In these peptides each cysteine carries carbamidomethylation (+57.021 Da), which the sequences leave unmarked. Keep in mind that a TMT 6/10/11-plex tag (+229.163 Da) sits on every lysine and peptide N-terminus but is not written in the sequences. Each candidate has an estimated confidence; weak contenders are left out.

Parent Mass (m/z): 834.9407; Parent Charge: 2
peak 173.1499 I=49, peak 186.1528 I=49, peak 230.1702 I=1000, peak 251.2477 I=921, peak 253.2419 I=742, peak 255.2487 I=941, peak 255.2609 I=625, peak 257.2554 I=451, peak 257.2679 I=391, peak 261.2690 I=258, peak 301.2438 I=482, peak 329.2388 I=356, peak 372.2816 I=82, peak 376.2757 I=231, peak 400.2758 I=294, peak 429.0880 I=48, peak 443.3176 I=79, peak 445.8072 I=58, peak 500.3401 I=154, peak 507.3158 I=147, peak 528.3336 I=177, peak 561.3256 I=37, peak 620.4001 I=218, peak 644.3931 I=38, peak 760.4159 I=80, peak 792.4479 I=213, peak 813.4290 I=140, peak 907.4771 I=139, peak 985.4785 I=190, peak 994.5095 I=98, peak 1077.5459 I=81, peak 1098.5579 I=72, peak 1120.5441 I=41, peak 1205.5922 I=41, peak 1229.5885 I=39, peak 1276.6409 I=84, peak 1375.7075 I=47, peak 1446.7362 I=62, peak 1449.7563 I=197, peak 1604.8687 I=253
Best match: VAQM(ox)SDGDLMK 99%
Chemical formula: C64[13C]8H123N15[15N]2O23S2
Calculated monoisotopic mass: 1667.8628 Da
Matched intensity: 43%
Bond coverage: 9 of 10
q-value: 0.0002
Source protein: Retinol dehydrogenase 7-like (A0A3Q2CP54)
Protein's organism: Cyprinodon variegatus
Observed mass: 1667.867 Da
Stretches of unproven order: G7-D8
Interpreted peaks:
peak 173.1499 I=49 ?, peak 186.1528 I=49 ?, peak 230.1702 I=1000 intact tag, peak 251.2477 I=921 ?, peak 253.2419 I=742 ?, peak 255.2487 I=941 ?, peak 255.2609 I=625 ?, peak 257.2554 I=451 ?, peak 257.2679 I=391 ?, peak 261.2690 I=258 ?, peak 301.2438 I=482 a1, peak 329.2388 I=356 b1, peak 372.2816 I=82 a2, peak 376.2757 I=231 y1, peak 400.2758 I=294 b2, peak 429.0880 I=48 ?, peak 443.3176 I=79 ?, peak 445.8072 I=58 ?, peak 500.3401 I=154 a3, peak 507.3158 I=147 y2, peak 528.3336 I=177 b3, peak 561.3256 I=37 ?, peak 620.4001 I=218 y3, peak 644.3931 I=38 ?, peak 760.4159 I=80 ?, peak 792.4479 I=213 y5, peak 813.4290 I=140 b6-CH4SO, peak 907.4771 I=139 y6, peak 985.4785 I=190 b8-CH4SO, peak 994.5095 I=98 y7, peak 1077.5459 I=81 y8-CH4SO, peak 1098.5579 I=72 b9-CH4SO, peak 1120.5441 I=41 ?, peak 1205.5922 I=41 ?, peak 1229.5885 I=39 ?, peak 1276.6409 I=84 y10-CH4SO, peak 1375.7075 I=47 ?, peak 1446.7362 I=62 ?, peak 1449.7563 I=197 ?, peak 1604.8687 I=253 ?

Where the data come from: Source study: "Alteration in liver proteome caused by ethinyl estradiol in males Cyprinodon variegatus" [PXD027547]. Organism: Cyprinodon variegatus. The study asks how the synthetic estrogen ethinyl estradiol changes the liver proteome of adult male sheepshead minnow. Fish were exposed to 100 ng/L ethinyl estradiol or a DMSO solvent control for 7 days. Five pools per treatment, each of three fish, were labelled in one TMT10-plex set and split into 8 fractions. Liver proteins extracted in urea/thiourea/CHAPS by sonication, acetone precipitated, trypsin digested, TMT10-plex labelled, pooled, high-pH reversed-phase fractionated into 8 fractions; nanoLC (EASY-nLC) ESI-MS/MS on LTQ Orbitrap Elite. Experimental condition: run type: fraction series; material: liver; sex: male; TMT mix: 5 ethinyl estradiol 100 ng/L pools and 5 solvent control (DMSO) pools; time: 7 days exposure. The protease here was trypsin. Acquisition instrument: LTQ Orbitrap Elite.